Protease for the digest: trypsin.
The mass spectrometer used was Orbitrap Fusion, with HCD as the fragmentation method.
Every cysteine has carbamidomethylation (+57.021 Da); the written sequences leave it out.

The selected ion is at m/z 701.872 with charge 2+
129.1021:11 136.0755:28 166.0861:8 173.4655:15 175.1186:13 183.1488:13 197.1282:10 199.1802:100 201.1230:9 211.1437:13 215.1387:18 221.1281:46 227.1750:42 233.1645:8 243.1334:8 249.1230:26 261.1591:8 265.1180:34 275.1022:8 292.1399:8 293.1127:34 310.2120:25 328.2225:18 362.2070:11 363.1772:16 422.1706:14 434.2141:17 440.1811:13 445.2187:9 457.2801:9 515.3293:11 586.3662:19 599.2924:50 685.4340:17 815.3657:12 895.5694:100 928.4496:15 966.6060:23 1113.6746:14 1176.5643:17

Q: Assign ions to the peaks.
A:
166.0861 y1
445.2187 y4
599.2924 y6
815.3657 y8
928.4496 y9
1176.5643 y11
227.1750 b2
328.2225 b3
310.2120 b3-H2O
457.2801 b4-H2O
199.1802 a2
292.1399 internal-PGH
362.2070 internal-ITF
363.1772 internal-PGHA
434.2141 internal-PGHAA

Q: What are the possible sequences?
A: LITFLDTPGHAAF - 99%

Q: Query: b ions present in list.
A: b2 and b3.

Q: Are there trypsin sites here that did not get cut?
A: Missed sites: 0.